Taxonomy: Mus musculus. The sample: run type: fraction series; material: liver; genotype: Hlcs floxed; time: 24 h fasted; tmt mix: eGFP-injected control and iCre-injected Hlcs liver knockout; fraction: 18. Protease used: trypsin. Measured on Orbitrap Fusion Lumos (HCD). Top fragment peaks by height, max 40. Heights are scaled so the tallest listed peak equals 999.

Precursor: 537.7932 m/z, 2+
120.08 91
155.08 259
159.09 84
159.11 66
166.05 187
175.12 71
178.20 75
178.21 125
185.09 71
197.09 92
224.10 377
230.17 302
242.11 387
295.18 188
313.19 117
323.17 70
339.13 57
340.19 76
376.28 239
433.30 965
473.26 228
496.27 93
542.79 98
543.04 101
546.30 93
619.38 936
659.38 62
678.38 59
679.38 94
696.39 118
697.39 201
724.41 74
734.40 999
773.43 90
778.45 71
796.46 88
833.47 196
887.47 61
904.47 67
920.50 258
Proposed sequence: GPSVDWGK[+229.1629]
Assignment confidence: 99%
Chemical formula: C46[13C]4H76N11[15N]O14; Precursor mass error: +0.9 ppm; Share of listed intensity explained: 65%; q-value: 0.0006; Protein: UTP--glucose-1-phosphate uridylyltransferase (Ugp2, Q91ZJ5); Organism: Mus musculus; Observed mass: 1073.572 Da
Assigned peaks: y(1) +K[+229.1629] at 376.28 | y(2) +G at 433.30 | y(3) +W at 619.38 | y(4) +D at 734.40 | y(5) +V at 833.47 | y(6) +S at 920.50 | b(2) +GP at 155.08 | b(3) +S at 242.11 | b(3)-H2O at 224.10 | b(4)-H2O at 323.17 | int. PS at 185.09 | immonium W at 159.09 | tag ion at 230.17